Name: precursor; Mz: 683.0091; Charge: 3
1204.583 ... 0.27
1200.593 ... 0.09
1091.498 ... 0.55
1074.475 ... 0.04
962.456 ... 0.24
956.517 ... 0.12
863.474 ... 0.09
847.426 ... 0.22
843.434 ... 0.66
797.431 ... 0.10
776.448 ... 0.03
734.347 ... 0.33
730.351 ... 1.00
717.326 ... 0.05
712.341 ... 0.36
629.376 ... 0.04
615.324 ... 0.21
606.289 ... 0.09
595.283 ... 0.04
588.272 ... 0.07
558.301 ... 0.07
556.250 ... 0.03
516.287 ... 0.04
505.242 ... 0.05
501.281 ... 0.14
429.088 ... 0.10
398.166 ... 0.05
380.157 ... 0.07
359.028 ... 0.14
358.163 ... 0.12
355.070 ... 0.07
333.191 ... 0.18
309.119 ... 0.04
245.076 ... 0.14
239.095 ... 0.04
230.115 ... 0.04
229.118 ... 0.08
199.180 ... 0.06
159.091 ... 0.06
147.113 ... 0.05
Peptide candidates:
1. KNDFTQIDELIS[Formyl]GGPAWK	fairly high, 90%
Modifications: formylation on S12
Molecular formula: C92H139N23O30
Monoisotopic mass: 2046.0058 Da
Precursor error: -0.2 ppm
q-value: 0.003
Observed mass: 2046.005 Da
Peak identities: 147.113 -> y1 | 159.091 -> imm W | 229.118 -> int(ID) | 230.115 -> int(TQ) | 245.076 -> int(DE) | 333.191 -> y2 | 358.163 -> int(IDE) | 501.281 -> y4 | 505.242 -> b4 | 558.301 -> y5 | 588.272 -> b5-18 | 606.289 -> b5 | 615.324 -> y6 | 712.341 -> y7-18 | 717.326 -> b6-17 | 730.351 -> y7 | 734.347 -> b6 | 843.434 -> y8 | 847.426 -> b7 | 956.517 -> y9 | 962.456 -> b8 | 1074.475 -> b9-17 | 1091.498 -> b9 | 1200.593 -> y11 | 1204.583 -> b10

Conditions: Species: Flavobacterium johnsoniae. Sample details: strain: CJ1827 (streptomycin-resistant derivative of ATCC 17061); material: cell lysate; medium: Casitone Yeast Extract (CYE); extract: anti-GFP co-immunoprecipitation after DSSO cross-linking. Proteolytic enzyme: trypsin. Acquisition instrument: Q Exactive Plus. These are deconvoluted peaks, so an ion of higher charge, the precursor included, can appear at its 1+ m/z.